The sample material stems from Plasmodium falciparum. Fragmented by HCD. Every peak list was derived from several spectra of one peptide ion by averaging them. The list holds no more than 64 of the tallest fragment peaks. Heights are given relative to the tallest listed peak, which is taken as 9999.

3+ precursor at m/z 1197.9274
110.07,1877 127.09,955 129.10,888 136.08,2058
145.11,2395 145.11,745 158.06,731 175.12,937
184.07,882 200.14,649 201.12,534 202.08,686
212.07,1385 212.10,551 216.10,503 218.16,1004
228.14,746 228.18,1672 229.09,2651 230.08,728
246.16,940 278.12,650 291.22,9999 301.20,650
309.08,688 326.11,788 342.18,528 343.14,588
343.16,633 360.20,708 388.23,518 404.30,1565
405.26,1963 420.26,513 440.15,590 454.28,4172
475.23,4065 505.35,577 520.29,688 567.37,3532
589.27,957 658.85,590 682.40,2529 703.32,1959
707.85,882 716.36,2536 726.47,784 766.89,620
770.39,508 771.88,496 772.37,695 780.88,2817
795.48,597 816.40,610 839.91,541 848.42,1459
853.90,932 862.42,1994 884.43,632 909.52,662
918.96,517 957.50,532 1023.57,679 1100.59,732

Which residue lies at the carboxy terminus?
That is lysine (K).

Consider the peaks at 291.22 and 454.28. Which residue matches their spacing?
A residue mass of 163.06, that of tyrosine (Y), matches the observed gap of 163.06.

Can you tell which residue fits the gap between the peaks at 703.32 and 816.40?
The observed gap, 113.08, agrees with the residue mass of leucine or isoleucine (L/I), 113.08.

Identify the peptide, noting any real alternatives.
(itraq4)-TNDNNINNK(itraq4)DEYIINNNNYNNIDLYK(itraq4) - 99%

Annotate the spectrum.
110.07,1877 [unassigned] 127.09,955 [unassigned] 129.10,888 [unassigned] 136.08,2058 [immonium Y]
145.11,2395 [whole tag] 145.11,745 [unassigned] 158.06,731 [unassigned] 175.12,937 [unassigned]
184.07,882 [unassigned] 200.14,649 [NI-CO internal] 201.12,534 [unassigned] 202.08,686 [ND-CO internal]
212.07,1385 [unassigned] 212.10,551 [unassigned] 216.10,503 [unassigned] 218.16,1004 [a(1)]
228.14,746 [NI internal] 228.18,1672 [unassigned] 229.09,2651 [NN internal] 230.08,728 [ND internal]
246.16,940 [b(1)] 278.12,650 [NY internal] 291.22,9999 [y(1)] 301.20,650 [unassigned]
309.08,688 [unassigned] 326.11,788 [unassigned] 342.18,528 [NNI internal] 343.14,588 [NNN internal]
343.16,633 [NID internal] 360.20,708 [b(2)] 388.23,518 [K(itraq4)D internal] 404.30,1565 [unassigned]
405.26,1963 [unassigned] 420.26,513 [unassigned] 440.15,590 [unassigned] 454.28,4172 [y(2)]
475.23,4065 [b(3)] 505.35,577 [unassigned] 520.29,688 [unassigned] 567.37,3532 [y(3)]
589.27,957 [b(4)] 658.85,590 [b(9) 2+] 682.40,2529 [y(4)] 703.32,1959 [b(5)]
707.85,882 [unassigned] 716.36,2536 [b(10) 2+] 726.47,784 [unassigned] 766.89,620 [unassigned]
770.39,508 [unassigned] 771.88,496 [b(11)-H2O 2+] 772.37,695 [b(11)-NH3 2+] 780.88,2817 [b(11) 2+]
795.48,597 [y(5)] 816.40,610 [b(6)] 839.91,541 [unassigned] 848.42,1459 [unassigned]
853.90,932 [b(12)-NH3 2+] 862.42,1994 [b(12) 2+] 884.43,632 [unassigned] 909.52,662 [y(6)]
918.96,517 [b(13) 2+] 957.50,532 [unassigned] 1023.57,679 [y(7)] 1100.59,732 [unassigned]

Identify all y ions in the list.
y1, y2, y3, y4, y5, y6 and y7.